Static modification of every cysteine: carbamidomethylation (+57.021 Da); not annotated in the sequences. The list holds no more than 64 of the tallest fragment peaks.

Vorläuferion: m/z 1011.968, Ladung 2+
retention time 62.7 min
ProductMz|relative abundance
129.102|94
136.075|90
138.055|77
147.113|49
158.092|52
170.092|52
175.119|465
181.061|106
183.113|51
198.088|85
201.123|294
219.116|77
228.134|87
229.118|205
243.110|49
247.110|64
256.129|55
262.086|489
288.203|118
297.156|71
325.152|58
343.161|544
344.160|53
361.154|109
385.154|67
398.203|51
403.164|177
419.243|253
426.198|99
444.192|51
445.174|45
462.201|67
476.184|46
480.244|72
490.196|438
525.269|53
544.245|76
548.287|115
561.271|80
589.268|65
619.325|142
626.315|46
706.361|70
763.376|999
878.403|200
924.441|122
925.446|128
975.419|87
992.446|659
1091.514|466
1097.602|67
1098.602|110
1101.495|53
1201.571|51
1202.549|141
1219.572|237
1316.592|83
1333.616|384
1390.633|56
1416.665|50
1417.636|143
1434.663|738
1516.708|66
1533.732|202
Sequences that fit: {"DINM[Oxidation]VTNQVNDGSAEMLR": "99%"}
Modifications: oxidation on M4
Elemental formula: C80H135N25O32S2
Bond coverage: 16 of 17
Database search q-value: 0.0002
Neutral mass: 2021.921 Da
Assignments:
y7+	763.38
y13+	1434.66
y9+	992.45
b3+	343.16
int. NM[Oxidation]	262.09
y10+	1091.51
y1+	175.12
b4+	490.20
y12+	1333.62
a2+	201.12
y3+	419.24
y11+	1219.57
b2+	229.12
y14+	1533.73
y8+	878.40
y13-NH3+	1417.64
y5+	619.33
y11-NH3+	1202.55
y2+	288.20
y4+	548.29
int. NM[Oxidation]V	361.15
b4-CH4SO+	426.20
int. IN	228.13
y9-NH3+	975.42
y12-NH3+	1316.59
a5+	561.27
int. M[Oxidation]V-CO	219.12
y6+	706.36
a4+	462.20
y14-NH3+	1516.71
b5+	589.27
int. M[Oxidation]V	247.11
b3-H2O+	325.15
b5-CH4SO+	525.27
y1-NH3+	158.09
y11-H2O+	1201.57
y13-H2O+	1416.67
int. NQ	243.11
b6-CH4SO+	626.32

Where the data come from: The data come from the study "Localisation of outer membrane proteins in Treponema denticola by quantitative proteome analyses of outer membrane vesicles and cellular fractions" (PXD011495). The sample was prepared from Treponema denticola ATCC 35405. Conditions of this sample: strain: ATCC 35405. Protease: trypsin. The mass spectrometer used for acquisition was Q Exactive.